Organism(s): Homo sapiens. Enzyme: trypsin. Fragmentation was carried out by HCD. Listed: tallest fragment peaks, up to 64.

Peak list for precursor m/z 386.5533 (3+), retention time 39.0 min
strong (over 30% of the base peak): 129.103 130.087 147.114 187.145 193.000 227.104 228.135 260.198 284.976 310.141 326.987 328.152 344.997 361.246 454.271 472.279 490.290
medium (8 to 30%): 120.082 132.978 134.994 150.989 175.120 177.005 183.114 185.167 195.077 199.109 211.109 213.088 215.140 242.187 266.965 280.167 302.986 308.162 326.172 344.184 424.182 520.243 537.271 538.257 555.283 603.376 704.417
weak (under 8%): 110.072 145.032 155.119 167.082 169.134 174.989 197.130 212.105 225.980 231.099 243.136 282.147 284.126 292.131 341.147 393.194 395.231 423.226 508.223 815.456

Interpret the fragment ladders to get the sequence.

The precursor ion (m/z 386.5533, charge 3+) has a neutral mass of 1156.638 Da.

From a start of water plus a proton (19.018), the y ions read from the C-terminal end:
y1 147.114: +128.096 = K
y2 260.198: +113.084 = L/I
y3 361.246: +101.048 = T
y4 490.290: +129.044 = E
y5 603.376: +113.086 = L/I
y6 704.417: +101.041 = T
From the end of the y ladder to the whole peptide (MH+): 453.23 = a stretch of undetermined residues

The b ladder begins at 1.007 (a proton) and is read from the N-terminus:
b2 228.135: +227.128 = a gap (could be A + R, or L/I + N, or Q + V, in either order)
b(n) 555.283: +327.148 = a stretch of undetermined residues

Across the two ladders, b 228.135 to the complement of y 704.417: 226.10 = a gap (could be E + P, in either order)

What the steps support is <gap 227.128><gap 226.10>TLETLK; they leave the rest open. Any L could be I.

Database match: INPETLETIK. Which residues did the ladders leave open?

Gap 227.128 -> IN (227.127)
Gap 226.10 -> PE (226.095)
The whole peptide comes to 1156.634 Da, against 1156.638 measured.

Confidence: 0.99
Matched peaks:
- 147.114: y1 +K
- 260.198: y2 +I
- 361.246: y3 +T
- 490.290: y4 +E
- 603.376: y5 +L
- 704.417: y6 +T
- 228.135: b2 +IN
- 555.283: b5 +PET
- 129.103: y1-H2O
- 130.087: y1-NH3
- 242.187: y2-H2O
- 472.279: y4-H2O
- 815.456: y7-H2O
- 211.109: b2-NH3
- 308.162: b3-NH3
- 537.271: b5-H2O
- 538.257: b5-NH3
- 310.141: internal PET-H2O
- 326.172: internal ETL-H2O
- 328.152: internal PET
- 341.147: internal NPE
- 344.184: internal ETL